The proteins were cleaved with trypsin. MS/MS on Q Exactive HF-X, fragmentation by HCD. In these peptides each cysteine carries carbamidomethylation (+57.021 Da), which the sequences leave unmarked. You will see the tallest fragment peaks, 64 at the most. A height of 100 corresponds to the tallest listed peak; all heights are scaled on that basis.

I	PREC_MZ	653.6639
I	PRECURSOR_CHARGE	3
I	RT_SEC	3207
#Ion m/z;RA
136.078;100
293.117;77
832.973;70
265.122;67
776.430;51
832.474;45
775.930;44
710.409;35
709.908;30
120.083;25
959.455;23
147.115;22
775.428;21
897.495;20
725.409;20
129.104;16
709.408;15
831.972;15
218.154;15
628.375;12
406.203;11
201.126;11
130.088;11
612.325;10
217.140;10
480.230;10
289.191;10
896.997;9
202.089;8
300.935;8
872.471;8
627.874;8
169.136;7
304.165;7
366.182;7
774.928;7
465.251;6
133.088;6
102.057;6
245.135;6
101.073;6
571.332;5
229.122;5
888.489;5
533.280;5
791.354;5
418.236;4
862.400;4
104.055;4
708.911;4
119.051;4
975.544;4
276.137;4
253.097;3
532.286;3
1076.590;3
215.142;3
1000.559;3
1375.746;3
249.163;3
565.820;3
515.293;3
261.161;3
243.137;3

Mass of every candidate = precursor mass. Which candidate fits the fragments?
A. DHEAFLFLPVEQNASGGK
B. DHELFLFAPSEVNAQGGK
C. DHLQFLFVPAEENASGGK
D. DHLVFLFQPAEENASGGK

D: DHLVFLFQPAEENASGGK.

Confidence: 90%
Ions assigned: 147.115 y1, 261.161 y3, 533.280 y6, 791.354 y8, 862.400 y9, 959.455 y10, 480.230 y10++, 253.097 b2, 366.182 b3, 465.251 b4, 612.325 b5, 725.409 b6, 872.471 b7, 129.104 y1-H2O, 130.088 y1-NH3, 101.073 immonium Q, 102.057 immonium E, 120.083 immonium F